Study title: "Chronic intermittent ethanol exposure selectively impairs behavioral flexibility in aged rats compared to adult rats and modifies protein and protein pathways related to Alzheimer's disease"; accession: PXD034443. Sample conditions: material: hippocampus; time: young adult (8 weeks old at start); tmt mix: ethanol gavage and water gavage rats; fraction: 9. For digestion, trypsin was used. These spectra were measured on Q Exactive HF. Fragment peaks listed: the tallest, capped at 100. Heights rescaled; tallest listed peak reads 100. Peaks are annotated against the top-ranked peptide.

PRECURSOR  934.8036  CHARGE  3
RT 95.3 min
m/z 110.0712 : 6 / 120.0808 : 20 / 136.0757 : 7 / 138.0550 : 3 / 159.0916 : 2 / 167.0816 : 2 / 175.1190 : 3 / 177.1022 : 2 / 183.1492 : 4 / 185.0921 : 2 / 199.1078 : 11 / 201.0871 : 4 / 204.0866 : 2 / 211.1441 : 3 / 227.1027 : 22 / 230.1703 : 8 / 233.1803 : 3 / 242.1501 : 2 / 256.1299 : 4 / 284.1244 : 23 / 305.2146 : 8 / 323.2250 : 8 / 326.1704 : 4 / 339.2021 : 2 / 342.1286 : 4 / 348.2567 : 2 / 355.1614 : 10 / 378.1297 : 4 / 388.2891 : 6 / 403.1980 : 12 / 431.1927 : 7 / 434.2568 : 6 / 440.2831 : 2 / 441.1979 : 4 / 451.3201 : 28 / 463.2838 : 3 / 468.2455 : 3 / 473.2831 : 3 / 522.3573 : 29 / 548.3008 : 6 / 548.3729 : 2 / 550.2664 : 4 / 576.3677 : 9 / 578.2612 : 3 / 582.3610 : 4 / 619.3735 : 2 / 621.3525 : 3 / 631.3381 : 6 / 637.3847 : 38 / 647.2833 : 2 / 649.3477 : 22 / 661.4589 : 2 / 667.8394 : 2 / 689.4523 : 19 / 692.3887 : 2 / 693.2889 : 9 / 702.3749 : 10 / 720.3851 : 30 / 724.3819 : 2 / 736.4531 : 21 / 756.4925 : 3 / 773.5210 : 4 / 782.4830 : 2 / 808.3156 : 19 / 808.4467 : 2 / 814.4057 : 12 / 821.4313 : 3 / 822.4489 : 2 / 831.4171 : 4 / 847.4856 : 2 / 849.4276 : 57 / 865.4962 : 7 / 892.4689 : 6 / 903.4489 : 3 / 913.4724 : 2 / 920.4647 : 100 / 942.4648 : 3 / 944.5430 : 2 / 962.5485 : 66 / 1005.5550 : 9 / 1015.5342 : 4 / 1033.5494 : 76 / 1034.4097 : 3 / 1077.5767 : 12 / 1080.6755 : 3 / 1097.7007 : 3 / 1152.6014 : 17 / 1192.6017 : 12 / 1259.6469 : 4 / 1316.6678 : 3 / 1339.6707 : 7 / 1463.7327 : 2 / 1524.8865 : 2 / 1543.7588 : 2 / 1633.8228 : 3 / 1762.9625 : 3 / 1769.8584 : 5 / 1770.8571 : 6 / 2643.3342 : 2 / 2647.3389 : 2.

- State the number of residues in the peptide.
  A total of 20 residues.

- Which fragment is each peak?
  451.3201 (y1) | 522.3573 (y2) | 637.3847 (y3) | 736.4531 (y4) | 865.4962 (y5) | 962.5485 (y6) | 1077.5767 (y7) | 1192.6017 (y8) | 1339.6707 (y9) | 1543.7588 (y11) | 1769.8584 (y13) | 434.2568 (b1) | 548.3008 (b2) | 649.3477 (b3) | 720.3851 (b4) | 849.4276 (b5) | 920.4647 (b6) | 1033.5494 (b7) | 1259.6469 (b9) | 1316.6678 (b10) | 1463.7327 (b11) | 619.3735 (y3-H2O) | 847.4856 (y5-H2O) | 944.5430 (y6-H2O) | 631.3381 (b3-H2O) | 702.3749 (b4-H2O) | 831.4171 (b5-H2O) | 1015.5342 (b7-H2O) | 621.3525 (a3) | 692.3887 (a4) | 821.4313 (a5) | 892.4689 (a6) | 1005.5550 (a7) | 183.1492 (int LP-CO) | 199.1078 (int PE-CO) | 201.0871 (int AE) | 211.1441 (int LP) | 227.1027 (int PE) | 284.1244 (int PEG) | 326.1704 (int PEV) | 342.1286 (int DPE) | 378.1297 (int FDD) | 431.1927 (int PEGF) | 441.1979 (int DPEV) | 578.2612 (int PEGFF) | 693.2889 (int PEGFFD) | 120.0808 (imm(F)) | 305.2146 (cleaved tag) | 1770.8571 (y13 13C)

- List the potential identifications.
  [+304.2071]-ENTAEALPEGFFDDPEVDAK[+304.2071] (confidence 0.99)

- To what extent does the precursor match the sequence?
  m/z calculated: 934.8037. Resulting error: -0.1 ppm.

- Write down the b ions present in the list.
  b1, b2, b3, b4, b5, b6, b7, b9, b10 and b11.

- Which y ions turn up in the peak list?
  y1, y2, y3, y4, y5, y6, y7, y8, y9, y11 and y13.

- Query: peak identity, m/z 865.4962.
  The peak at m/z 865.4962 is y5: the last 5 residues (EVDAK), charge 1+.